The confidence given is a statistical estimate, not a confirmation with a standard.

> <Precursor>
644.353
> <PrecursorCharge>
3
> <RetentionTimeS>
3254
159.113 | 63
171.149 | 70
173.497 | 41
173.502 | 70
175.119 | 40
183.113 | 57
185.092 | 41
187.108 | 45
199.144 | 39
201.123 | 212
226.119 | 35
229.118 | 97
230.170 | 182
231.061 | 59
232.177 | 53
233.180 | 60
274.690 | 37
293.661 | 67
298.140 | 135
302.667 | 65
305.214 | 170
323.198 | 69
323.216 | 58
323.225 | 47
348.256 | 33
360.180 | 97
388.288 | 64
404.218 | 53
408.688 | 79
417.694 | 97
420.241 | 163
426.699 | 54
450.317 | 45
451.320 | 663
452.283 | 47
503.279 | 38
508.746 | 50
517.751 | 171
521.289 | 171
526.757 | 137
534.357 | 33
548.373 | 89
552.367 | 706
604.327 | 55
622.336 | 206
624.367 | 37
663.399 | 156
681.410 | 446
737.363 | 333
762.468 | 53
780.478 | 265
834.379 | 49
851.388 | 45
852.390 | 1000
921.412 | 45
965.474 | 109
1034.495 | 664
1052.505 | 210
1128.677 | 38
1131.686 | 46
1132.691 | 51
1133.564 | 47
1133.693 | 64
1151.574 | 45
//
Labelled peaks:
451.320: y1
552.367: y2
681.410: y3
780.478: y4
420.241: b1
521.289: b2
622.336: b3
737.363: b4
852.390: b5
965.474: b6
1052.505: b7
1151.574: b8
534.357: y2-H2O
663.399: y3-H2O
762.468: y4-H2O
503.279: b2-H2O
604.327: b3-H2O
834.379: b5-H2O
1034.495: b7-H2O
1133.564: b8-H2O
159.113: internal SV-CO
171.149: internal VV-CO
183.113: internal LS-H2O
187.108: internal SV
199.144: internal VV
201.123: internal LS
229.118: internal DL
231.061: internal DD
305.214: cleaved tag
ID: (tmtpro)-DTTDDLSVVETK(tmtpro)
Reliability: 0.99
Modifications: a TMTpro tag on the N-terminus and a TMTpro tag on K12
Calculated monoisotopic mass: 1930.0392 Da
Matched intensity: 73%
Cleavages seen: 11 of 11
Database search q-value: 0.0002

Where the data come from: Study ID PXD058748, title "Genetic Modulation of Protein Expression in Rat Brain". Organism: Rattus norvegicus. Digestion was done with trypsin. Mass spectrometer Orbitrap Fusion, fragmentation HCD.